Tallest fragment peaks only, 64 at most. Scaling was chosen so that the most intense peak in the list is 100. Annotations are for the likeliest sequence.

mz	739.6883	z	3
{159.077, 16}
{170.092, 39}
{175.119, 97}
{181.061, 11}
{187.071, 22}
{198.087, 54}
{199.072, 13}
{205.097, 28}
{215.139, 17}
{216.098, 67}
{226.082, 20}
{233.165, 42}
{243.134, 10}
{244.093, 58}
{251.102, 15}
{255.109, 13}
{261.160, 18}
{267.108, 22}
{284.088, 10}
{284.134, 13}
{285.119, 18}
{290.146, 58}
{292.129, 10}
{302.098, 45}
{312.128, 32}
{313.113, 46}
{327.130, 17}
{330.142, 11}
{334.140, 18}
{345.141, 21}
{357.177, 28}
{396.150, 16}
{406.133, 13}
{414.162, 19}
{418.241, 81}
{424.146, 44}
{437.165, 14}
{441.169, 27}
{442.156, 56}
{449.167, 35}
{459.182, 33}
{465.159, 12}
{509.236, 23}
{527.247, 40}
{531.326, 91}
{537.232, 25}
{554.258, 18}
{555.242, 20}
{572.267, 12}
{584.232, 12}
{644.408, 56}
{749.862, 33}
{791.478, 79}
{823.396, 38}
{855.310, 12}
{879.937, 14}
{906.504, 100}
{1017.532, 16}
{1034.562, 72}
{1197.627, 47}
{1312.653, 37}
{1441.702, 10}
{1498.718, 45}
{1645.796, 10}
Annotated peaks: 175.119 = y1, 290.146 = y2, 418.241 = y3, 531.326 = y4, 644.408 = y5, 791.478 = y6, 906.504 = y7, 1034.562 = y8, 1197.627 = y9, 1312.653 = y10, 1441.702 = y11, 1498.718 = y12, 749.862 = y12++, 1645.796 = y13, 823.396 = y13++, 879.937 = y14++, 216.098 = b3, 330.142 = b4, 459.182 = b5, 572.267 = b6, 1017.532 = y8-NH3, 198.087 = b3-H2O, 312.128 = b4-H2O, 313.113 = b4-NH3, 441.169 = b5-H2O, 442.156 = b5-NH3, 554.258 = b6-H2O, 555.242 = b6-NH3, 159.077 = int GT, 187.071 = int GE, 205.097 = int FG, 215.139 = int EL-CO, 226.082 = int NE-H2O, 233.165 = int LF-CO, 243.134 = int EL, 244.093 = int NE, 261.160 = int LF, 284.088 = int GED-H2O, 292.129 = int YQ, 302.098 = int GED, 327.130 = int TNE-H2O, 334.140 = int FGE, 345.141 = int TNE, 357.177 = int NEL, 449.167 = int FGED, 465.159 = int GEDY
Best candidate: GGTNELFGEDYQDFLLKDR (0.99)
Modified residues: none | Chemical formula: C98H145N25O34 | Matched intensity: 82% | Bonds covered: 16 of 18 | Protein: Rhodanese domain-containing protein (LtaPh_3035700, A0A640KTV9) | Location: 164-182 | Species: Leishmania tarentolae | Stretches of unproven order: G1-T3

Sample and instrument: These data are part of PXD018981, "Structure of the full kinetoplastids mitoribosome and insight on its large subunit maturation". The study covers Leishmania tarentolae and Trypanosoma cruzi cruzi. Enzyme used for proteolysis: trypsin. Fragmentation was carried out by HCD, with Q Exactive as the instrument.